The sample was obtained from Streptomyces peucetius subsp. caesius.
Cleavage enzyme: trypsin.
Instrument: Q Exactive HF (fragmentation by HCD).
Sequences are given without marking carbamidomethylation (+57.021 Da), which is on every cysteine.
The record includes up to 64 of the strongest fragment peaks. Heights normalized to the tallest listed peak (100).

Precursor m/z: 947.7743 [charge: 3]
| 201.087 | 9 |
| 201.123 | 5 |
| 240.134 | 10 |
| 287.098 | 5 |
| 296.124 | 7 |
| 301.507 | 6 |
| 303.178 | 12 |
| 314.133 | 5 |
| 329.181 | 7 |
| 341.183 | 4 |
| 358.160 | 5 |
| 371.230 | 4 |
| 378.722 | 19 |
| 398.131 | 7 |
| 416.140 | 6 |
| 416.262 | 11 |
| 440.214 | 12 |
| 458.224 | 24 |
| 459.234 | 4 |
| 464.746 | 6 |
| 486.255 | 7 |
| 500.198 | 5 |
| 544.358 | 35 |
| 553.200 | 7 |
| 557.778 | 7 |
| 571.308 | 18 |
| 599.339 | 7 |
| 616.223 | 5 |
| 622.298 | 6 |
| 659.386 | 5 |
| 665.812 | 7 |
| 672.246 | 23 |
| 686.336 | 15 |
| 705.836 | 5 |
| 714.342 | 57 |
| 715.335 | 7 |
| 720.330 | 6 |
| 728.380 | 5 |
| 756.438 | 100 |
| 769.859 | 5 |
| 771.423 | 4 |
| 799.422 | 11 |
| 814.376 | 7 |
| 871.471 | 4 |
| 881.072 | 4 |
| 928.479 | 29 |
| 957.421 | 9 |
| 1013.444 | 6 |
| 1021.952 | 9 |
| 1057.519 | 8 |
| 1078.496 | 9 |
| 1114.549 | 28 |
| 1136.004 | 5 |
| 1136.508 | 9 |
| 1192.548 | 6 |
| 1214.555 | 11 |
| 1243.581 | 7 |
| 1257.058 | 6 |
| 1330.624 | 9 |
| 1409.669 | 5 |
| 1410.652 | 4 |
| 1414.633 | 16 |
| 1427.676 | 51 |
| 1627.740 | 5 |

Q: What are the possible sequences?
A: AEKELDIEGNDAEPSEGEGDPDKIQR
Certainty: near certain, 99%

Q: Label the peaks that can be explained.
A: y2 at 303.178 | y3 at 416.262 | y4 at 544.358 | y5 at 659.386 | y6 at 756.438 | y6²⁺ at 378.722 | y7 at 871.471 | y8²⁺ at 464.746 | y9 at 1057.519 | y10 at 1114.549 | y10²⁺ at 557.778 | y11 at 1243.581 | y11²⁺ at 622.298 | y12 at 1330.624 | y12²⁺ at 665.812 | y13 at 1427.676 | y13²⁺ at 714.342 | y15 at 1627.740 | y15²⁺ at 814.376 | y19²⁺ at 1021.952 | y20²⁺ at 1078.496 | y21²⁺ at 1136.004 | y22²⁺ at 1192.548 | y23²⁺ at 1257.058 | b2 at 201.087 | b3 at 329.181 | b4 at 458.224 | b5 at 571.308 | b6 at 686.336 | b7 at 799.422 | b11 at 1214.555 | b13 at 1414.633 | b18²⁺ at 957.421 | y13-H2O at 1409.669 | y13-NH3 at 1410.652 | y13-NH3²⁺ at 705.836 | y14-H2O²⁺ at 769.859 | y19-NH3²⁺ at 1013.444 | b4-H2O at 440.214 | a7 at 771.423 | internal GND at 287.098 | internal EPS-H2O at 296.124 | internal EPS at 314.133 | internal PDK at 341.183 | internal ELD at 358.160 | internal KEL at 371.230 | internal EGND at 416.140 | internal KELD at 486.255 | internal PSEGE at 500.198 | y21²⁺+i at 1136.508

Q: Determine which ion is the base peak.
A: Assignment for m/z 756.438: y6, i.e. the last 6 residues (PDKIQR), charge 1+.

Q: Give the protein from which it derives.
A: BMP family ABC transporter substrate-binding protein (OGH68_22815, A0ABY6IAH3), residues 67 to 92.

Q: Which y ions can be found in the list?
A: y2, y3, y4, y5, y6, y7, y8, y9, y10, y11, y12, y13, y15, y19, y20, y21, y22 and y23.

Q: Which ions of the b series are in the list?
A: b2, b3, b4, b5, b6, b7, b11, b13 and b18.